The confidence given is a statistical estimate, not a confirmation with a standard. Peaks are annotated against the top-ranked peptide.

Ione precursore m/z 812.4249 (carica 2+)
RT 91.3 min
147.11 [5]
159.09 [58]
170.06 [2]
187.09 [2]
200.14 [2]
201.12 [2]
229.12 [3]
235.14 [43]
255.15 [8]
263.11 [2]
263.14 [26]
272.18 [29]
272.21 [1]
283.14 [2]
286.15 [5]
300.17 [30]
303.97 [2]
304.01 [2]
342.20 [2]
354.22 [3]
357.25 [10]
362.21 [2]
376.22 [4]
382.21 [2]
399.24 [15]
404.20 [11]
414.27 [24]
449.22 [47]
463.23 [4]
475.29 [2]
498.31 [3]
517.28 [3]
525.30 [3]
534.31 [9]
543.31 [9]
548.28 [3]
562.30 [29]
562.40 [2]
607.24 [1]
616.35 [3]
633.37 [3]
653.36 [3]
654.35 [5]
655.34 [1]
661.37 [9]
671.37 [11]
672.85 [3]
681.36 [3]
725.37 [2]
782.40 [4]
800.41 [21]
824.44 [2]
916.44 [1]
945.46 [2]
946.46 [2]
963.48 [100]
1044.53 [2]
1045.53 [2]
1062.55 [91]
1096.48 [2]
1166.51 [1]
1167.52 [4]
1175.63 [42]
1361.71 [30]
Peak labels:
y8	963.48
y9	1062.55
imm W	159.09
b3	449.22
a2	235.14
y10	1175.63
internal WL	300.17
y11	1361.71
internal WL-CO	272.18
b4	562.30
b2	263.14
y4	414.27
y7	800.41
internal VWL	399.24
y6	671.37
y3	357.25
a4	534.31
y5	543.31
b5	661.37
y6-NH3	654.35
internal VW	286.15
y1	147.11
y7-H2O	782.40
internal LVY	376.22
y11-NH3^2	672.85
y11^2	681.36
a5	633.37
internal VWLV	498.31
y6-H2O	653.36
y8-NH3	946.46
b6	824.44
y9-NH3	1045.53
y9-H2O	1044.53
y8-H2O	945.46
Assignment: YVWLVYEQEGPLK, probability 0.99
Modifications: none; Elemental formula: C79H114N16O21; Calculated mass: 1622.8344 Da; Explained intensity: 90%; Bonds covered: 10 of 12; Protein: Phosphatidylethanolamine-binding protein 1 (PEBP1, P13696); Protein positions: 120-132; Protein's organism: Bos taurus; Observed mass: 1622.835 Da

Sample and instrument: organism=Bos taurus. Experimental condition: material: testes parenchyma. Cleaved with trypsin. MS2 spectra: HCD, acquired on Q Exactive.